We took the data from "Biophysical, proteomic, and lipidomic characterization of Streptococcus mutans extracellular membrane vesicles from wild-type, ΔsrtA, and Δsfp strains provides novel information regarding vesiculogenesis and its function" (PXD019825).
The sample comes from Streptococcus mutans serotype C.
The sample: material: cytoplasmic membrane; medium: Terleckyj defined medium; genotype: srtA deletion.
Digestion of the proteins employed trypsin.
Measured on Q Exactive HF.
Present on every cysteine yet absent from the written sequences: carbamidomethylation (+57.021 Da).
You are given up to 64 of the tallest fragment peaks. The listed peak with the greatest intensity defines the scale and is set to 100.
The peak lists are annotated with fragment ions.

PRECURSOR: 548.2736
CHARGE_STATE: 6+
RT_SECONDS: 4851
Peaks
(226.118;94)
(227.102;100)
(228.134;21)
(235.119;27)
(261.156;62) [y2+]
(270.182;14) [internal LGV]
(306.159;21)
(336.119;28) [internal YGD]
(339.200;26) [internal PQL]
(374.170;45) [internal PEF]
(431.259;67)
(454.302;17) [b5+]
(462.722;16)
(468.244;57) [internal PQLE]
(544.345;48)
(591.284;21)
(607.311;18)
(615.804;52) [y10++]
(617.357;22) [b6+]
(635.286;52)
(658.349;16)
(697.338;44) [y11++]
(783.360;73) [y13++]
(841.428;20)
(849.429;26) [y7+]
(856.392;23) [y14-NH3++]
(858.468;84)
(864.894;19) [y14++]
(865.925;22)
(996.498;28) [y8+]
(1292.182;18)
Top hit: ALLGVYPQLEPEFVYGDYPHFHGHKENK
Estimated probability: 0.90
Modified residues: none
Formula: C155H218N38O42
Backbone bonds with an ion: 9 of 27
Measured neutral mass: 3283.598 Da